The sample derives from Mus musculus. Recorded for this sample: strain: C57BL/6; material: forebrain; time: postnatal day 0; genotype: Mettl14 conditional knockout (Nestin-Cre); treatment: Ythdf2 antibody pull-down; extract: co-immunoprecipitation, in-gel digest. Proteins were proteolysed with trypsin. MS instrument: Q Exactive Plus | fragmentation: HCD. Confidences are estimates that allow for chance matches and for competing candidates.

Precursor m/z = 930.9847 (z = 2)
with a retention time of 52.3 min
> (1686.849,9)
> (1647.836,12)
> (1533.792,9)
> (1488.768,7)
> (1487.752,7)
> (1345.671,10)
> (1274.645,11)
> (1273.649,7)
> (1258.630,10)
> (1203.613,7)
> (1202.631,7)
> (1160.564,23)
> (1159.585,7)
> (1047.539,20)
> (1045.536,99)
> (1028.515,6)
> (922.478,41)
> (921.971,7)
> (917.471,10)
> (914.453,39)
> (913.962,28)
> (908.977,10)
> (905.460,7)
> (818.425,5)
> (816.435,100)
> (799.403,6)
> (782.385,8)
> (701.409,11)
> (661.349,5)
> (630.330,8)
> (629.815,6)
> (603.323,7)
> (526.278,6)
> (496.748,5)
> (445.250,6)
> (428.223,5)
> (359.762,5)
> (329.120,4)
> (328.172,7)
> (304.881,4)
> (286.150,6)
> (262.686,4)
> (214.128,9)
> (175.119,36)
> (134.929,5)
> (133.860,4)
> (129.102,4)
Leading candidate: [Carbamidomethyl]-RNFILDQTNVSAAAQR
Certainty: 90%
Mods: carbamidomethylation on the N-terminus
Mass error: -2.9 ppm
Explained intensity: 70%
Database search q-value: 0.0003
Source protein: Heterogeneous nuclear ribonucleoprotein U (Hnrnpu, Q8VEK3)
Protein's organism: Mus musculus
Order not fixed by the main ion series: F3-I4, A14-Q15
Ions assigned:
175.12,y1
445.25,y4
603.32,y6
917.47,y9
1160.56,y11
1273.65,y12
1533.79,y14
1647.84,y15
214.13,b1
328.17,b2
701.41,b5
816.44,b6
1045.54,b8
1159.59,b9
1258.63,b10
1345.67,b11
1487.75,b13
1686.85,b15
286.15,y2-17
428.22,y4-17
799.40,b6-17
1028.52,b8-17
921.97,p-18^2
922.48,p-17^2
1274.65,y12 iso1